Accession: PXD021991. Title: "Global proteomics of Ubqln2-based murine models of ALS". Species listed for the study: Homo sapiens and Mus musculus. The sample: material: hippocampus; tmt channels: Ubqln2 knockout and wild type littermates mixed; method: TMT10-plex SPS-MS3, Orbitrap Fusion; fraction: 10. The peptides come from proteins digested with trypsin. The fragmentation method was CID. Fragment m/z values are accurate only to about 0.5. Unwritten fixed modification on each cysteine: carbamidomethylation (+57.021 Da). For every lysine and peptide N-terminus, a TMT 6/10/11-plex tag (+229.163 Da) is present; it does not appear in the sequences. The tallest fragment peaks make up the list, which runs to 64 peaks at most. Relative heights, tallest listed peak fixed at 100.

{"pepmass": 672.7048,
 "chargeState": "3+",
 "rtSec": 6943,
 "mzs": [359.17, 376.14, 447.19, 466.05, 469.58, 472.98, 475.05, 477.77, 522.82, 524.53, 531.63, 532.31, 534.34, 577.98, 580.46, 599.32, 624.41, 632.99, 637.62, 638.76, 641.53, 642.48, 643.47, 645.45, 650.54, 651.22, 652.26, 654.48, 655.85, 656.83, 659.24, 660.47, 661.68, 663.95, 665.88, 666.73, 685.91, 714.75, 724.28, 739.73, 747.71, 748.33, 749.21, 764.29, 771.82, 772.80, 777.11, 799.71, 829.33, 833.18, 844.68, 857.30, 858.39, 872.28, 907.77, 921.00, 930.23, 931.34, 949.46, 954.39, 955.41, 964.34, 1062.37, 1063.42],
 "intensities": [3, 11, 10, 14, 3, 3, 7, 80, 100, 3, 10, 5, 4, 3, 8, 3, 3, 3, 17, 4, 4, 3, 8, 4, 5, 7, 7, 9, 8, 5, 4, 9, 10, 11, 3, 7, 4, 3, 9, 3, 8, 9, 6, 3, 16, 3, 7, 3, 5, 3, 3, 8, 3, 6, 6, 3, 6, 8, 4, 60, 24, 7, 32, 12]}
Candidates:
  YSASPLTLPPAGSVSSPR, fairly high
Modified residues: only the fixed ones
Monoisotopic mass: 2015.0890 Da
Matched intensity: 36%
Backbone bonds with an ion: 4 of 17
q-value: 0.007
Protein: Ankyrin repeat domain 34A (Ankrd34a, B2RW11)
Protein's organism: Mus musculus
Neutral mass: 2015.093 Da
Order taken from the database: Y1-T7, P10-S15, S16-R18
Fragment ions:
m/z 359.17: y3
m/z 477.77: y10^2+
m/z 724.28: y15-H2O^2+
m/z 857.30: y9
m/z 858.39: y9 isotope
m/z 949.46: b7
m/z 954.39: y10
m/z 955.41: y10 isotope
m/z 1062.37: b8
m/z 1063.42: b8 isotope